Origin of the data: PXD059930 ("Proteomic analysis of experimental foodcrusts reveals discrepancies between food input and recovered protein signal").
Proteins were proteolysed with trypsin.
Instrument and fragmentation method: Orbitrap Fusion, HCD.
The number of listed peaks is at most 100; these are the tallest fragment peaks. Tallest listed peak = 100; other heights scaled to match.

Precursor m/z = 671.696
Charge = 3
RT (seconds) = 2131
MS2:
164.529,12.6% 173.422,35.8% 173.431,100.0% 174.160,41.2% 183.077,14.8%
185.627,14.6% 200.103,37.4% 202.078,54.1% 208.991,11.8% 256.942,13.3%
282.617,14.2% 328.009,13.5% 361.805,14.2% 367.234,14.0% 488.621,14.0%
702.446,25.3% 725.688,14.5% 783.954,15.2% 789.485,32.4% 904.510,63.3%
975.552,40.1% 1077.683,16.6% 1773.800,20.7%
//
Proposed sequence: AQAQLVQNNAADSSTLIIR
Match probability: 90%
Calculated monoisotopic mass: 2012.0651 Da | Bonds covered: 5 of 18 | Protein: Titin (LOC106582275, A0A1S3NZ45) | Precursor neutral mass: 2012.066 Da | Residues whose order the peaks leave open: A1-Q2, A3-A10, S14-R19
Fragment assignments: y6 at 702.45 | y7 at 789.49 | y8 at 904.51 | y9 at 975.55 | b2 at 200.10 | b2-NH3 at 183.08